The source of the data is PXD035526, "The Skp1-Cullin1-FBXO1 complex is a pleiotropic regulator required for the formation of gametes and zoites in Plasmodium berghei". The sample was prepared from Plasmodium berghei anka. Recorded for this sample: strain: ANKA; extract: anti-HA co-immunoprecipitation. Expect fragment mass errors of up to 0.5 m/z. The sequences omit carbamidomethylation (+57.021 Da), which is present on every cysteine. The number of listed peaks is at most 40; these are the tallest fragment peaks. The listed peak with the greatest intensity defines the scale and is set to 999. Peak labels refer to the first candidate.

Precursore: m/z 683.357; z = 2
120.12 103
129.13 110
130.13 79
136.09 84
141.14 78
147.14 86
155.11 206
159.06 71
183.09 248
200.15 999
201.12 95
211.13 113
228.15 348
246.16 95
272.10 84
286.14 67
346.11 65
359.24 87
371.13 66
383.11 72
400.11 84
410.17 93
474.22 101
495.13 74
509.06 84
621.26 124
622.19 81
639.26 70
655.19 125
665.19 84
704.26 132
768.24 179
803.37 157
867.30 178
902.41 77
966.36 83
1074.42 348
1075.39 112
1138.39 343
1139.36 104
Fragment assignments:
200.15	a2
228.15	b2
1138.39	y10
768.24	y6
867.30	y7
621.26	y5
211.13	b2-NH3
129.13	y1-H2O
1139.36	y10 13C
120.12	immonium F
474.22	y4
246.16	y2
359.24	y3
147.14	y1
400.11	b4
966.36	y8
383.11	b4-NH3
Proposed sequence: NLGDVVM[+15.9949]FDIVK
Confidence: secure
PTMs: oxidation on M7; Formula: C61H100N14O19S; Calculated mass: 1364.7010 Da; Measured neutral mass: 1364.699 Da